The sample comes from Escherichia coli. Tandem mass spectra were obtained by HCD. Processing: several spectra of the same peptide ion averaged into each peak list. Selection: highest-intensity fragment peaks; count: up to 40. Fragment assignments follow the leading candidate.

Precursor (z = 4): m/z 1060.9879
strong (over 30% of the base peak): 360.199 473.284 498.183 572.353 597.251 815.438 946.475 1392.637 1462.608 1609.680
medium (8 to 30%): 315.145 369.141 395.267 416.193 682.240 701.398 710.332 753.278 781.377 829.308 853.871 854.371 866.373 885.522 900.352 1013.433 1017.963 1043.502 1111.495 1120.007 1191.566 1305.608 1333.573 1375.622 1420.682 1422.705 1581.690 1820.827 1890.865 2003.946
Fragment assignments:
- 315.145: internal WQ
- 360.199: y3
- 369.141: b4
- 395.267: internal PLAI
- 416.193: internal WQT
- 473.284: y4
- 498.183: b5
- 572.353: y5
- 597.251: b6
- 701.398: y6
- 710.332: b7
- 781.377: b8
- 815.438: y7
- 853.871: b16++
- 854.371: b16++ 13C
- 946.475: y8
- 1017.963: y19-NH3++
- 1043.502: y9-NH3
- 1191.566: y10
- 1305.608: y11
- 1333.573: b13
- 1375.622: y12-NH3
- 1392.637: y12
- 1462.608: b14
- 1581.690: a15
- 1609.680: b15
- 1890.865: b18
- 2003.946: b19
Proposed peptides:
1) Q[Gln->pyro-Glu]AADEVLAGQHDDEFPLAIWQTGSGTQSNMNMNEVLANR (99%)
Mods: cyclisation to pyroglutamate on Q1
Monoisotopic mass: 4239.9226 Da
Share of listed intensity explained: 85%
Backbone bonds with an ion: 20 of 38
Residues the ladder does not order: Q1-D4, G9-D13, L17-A18, W20-Q27, M30-N31, A37-R39